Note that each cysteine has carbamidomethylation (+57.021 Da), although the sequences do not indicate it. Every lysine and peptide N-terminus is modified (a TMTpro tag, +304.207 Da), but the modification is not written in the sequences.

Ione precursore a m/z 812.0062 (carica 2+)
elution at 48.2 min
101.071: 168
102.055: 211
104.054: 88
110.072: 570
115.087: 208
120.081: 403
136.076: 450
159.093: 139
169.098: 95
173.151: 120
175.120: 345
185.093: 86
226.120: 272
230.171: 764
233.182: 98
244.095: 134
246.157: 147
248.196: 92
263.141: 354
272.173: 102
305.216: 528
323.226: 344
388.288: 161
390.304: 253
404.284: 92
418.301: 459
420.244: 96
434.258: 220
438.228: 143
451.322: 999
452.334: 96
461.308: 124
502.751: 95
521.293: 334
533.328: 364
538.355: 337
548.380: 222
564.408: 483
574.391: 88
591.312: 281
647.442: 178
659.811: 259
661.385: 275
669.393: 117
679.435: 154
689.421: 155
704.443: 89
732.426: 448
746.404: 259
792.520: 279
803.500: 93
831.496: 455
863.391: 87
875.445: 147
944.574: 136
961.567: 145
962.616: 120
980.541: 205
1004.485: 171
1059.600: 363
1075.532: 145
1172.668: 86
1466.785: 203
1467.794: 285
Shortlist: {"LDQAVLDLK": "high, 99%"}
Modified residues: only the fixed ones | Monoisotopic mass: 1621.9900 Da | Matched intensity: 36% | Bond coverage: 8 of 8 | From protein: Protein unc-45 homolog A (Unc45a, Q99KD5) | Organism: Mus musculus
Ions assigned: 451.322 y(1)+, 564.408 y(2)+, 679.435 y(3)+, 792.520 y(4)+, 962.616 y(6)+, 418.301 b(1)+, 533.328 b(2)+, 661.385 b(3)+, 732.426 b(4)+, 831.496 b(5)+, 944.574 b(6)+, 1059.600 b(7)+, 390.304 a(1)+, 803.500 precursor-NH3++, 101.071 Imm-Q, 305.216 intact tag
Looks chimeric with: ESPQEEANEMLTTMSK/3 at m/z 811.75, with 521.293 b(2)+, 538.355 y(2)+, 669.393 y(3)+, 746.404 b(4)+, 875.445 b(5)+, 1004.485 b(6)+, 1075.532 b(7)+

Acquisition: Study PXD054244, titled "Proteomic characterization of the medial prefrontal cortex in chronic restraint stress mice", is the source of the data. Species of origin: Mus musculus. Sample details: material: medial prefrontal cortex. Proteins were cut into peptides with trypsin. MS instrument: Orbitrap Fusion Lumos.